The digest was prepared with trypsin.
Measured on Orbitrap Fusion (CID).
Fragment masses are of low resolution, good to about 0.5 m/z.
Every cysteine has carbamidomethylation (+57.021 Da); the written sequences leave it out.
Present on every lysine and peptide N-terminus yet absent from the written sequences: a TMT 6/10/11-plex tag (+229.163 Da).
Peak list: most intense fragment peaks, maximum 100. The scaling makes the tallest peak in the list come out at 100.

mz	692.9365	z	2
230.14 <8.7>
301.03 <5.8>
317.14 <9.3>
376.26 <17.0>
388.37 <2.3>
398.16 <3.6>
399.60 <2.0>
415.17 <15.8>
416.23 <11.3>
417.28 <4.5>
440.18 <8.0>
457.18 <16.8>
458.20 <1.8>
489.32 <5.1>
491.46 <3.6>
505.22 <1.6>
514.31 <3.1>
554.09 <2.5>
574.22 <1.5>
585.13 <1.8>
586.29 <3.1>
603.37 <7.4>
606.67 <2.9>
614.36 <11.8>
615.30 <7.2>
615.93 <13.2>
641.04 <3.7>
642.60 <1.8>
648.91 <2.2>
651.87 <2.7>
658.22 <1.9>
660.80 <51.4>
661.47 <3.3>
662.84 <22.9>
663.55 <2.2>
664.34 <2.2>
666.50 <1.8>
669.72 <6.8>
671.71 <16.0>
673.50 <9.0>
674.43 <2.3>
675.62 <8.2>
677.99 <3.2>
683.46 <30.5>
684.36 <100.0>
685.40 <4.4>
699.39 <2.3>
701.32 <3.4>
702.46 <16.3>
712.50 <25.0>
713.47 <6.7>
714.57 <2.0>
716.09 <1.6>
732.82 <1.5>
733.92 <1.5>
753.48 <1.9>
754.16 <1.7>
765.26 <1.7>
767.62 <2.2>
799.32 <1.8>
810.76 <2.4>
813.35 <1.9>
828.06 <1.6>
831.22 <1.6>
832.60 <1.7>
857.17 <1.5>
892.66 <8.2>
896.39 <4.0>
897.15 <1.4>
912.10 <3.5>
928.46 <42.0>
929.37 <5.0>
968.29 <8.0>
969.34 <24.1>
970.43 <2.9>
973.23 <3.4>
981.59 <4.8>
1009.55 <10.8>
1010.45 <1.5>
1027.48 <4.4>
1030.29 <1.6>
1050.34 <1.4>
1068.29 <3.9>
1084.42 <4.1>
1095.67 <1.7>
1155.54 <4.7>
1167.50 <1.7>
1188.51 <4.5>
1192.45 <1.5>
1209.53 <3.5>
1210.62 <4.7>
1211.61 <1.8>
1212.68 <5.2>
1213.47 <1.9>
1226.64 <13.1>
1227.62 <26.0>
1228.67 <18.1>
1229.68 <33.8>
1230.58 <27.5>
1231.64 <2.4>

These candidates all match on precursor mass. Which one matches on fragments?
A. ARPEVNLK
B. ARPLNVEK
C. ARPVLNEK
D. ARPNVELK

ARPEVNLK, option A. The b and y ion matches total 15 for A, 10 for B, 11 for C and 13 for D.

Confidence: very high, 99%
Fragment annotation: prec-H2O++ (684.36), y6 (928.46), b4 (683.46), y1 (376.26), b2 (457.18), y4 (702.46), b7 (1009.55), b2-NH3 (440.18), y3 (603.37), b1 (301.03), y2 (489.32), y6 13C (929.37), a7 (981.59), b6 (896.39), y3-NH3 (586.29), b2 13C (458.20), b7 13C (1010.45)